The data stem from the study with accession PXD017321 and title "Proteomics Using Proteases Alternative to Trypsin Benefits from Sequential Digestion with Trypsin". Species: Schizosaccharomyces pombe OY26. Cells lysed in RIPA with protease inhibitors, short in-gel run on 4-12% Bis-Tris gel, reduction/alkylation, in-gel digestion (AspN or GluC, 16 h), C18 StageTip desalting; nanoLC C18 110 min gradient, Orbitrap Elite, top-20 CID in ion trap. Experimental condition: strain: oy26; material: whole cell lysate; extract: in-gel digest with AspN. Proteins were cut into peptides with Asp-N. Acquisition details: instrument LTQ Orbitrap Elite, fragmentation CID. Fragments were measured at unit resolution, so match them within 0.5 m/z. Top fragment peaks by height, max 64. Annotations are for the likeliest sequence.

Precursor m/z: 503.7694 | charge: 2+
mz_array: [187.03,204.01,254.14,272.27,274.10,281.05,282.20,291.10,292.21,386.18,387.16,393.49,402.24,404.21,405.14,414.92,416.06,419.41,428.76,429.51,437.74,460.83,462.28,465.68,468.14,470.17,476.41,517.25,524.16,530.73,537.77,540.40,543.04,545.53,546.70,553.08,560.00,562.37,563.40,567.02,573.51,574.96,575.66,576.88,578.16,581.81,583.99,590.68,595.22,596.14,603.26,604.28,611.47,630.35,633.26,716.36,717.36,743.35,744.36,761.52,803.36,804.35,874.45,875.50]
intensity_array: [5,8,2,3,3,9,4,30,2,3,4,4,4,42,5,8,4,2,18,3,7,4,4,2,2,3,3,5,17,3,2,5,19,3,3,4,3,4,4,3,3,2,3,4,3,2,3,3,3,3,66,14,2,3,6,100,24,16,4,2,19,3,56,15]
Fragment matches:
| m/z | ion |
|---|---|
| 204.01 | y(2)+ +AN |
| 291.10 | y(3)+ +S |
| 404.21 | y(4)+ +I |
| 517.25 | y(5)+ +I |
| 603.26 | b(5)+ |
| 716.36 | b(6)+ +I |
| 803.36 | b(7)+ +S |
| 874.45 | b(8)+ +A |
| 187.03 | y(2)-NH3+ |
| 274.10 | y(3)-NH3+ |
| 386.18 | y(4)-H2O+ |
| 387.16 | y(4)-NH3+ |
| 254.14 | b(2)-H2O+ |
| 428.76 | b(8)-H2O++ |
| 405.14 | y(4)+ isotope |
| 604.28 | b(5)+ isotope |
| 804.35 | b(7)+ isotope |
| 875.50 | b(8)+ isotope |
Best candidate: DRFAIISAN (0.99)
PTMs: none | Formula: C44H71N13O14 | Precursor error: -0.1 ppm | Protein match: Eukaryotic translation initiation factor 3 subunit B (SPAC25G10.08, Q10425) | Position in protein: 469-477